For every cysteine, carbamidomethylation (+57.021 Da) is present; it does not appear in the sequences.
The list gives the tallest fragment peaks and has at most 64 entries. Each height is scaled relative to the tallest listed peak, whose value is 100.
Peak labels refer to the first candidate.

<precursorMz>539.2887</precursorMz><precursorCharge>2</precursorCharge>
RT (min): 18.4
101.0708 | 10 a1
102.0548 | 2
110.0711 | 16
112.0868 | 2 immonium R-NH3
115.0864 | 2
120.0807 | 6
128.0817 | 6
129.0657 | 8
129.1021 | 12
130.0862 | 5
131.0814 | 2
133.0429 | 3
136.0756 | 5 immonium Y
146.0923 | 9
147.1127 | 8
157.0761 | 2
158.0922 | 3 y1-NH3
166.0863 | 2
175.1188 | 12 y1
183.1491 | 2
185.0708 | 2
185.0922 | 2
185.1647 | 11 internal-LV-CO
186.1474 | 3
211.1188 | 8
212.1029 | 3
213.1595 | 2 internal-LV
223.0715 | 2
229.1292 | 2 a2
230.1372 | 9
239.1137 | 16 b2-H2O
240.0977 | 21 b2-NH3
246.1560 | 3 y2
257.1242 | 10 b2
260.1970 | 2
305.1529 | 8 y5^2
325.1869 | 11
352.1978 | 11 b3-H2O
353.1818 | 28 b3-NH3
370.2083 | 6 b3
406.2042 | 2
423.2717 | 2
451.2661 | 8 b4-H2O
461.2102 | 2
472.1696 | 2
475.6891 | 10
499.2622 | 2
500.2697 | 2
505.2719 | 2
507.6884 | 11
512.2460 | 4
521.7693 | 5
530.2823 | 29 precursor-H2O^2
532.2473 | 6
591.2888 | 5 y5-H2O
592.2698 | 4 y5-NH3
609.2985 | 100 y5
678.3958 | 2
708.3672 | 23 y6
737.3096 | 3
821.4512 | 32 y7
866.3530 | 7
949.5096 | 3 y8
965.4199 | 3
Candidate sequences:
1. QQLVP[Oxidation]SYAR (uncertain, 40%)
Measured neutral mass: 1076.563 Da

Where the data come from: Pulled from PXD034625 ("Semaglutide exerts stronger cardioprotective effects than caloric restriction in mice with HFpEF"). Species sampled: Mus musculus. Recorded for this sample: material: blood plasma. Digestion: trypsin. How were the ions fragmented? By HCD.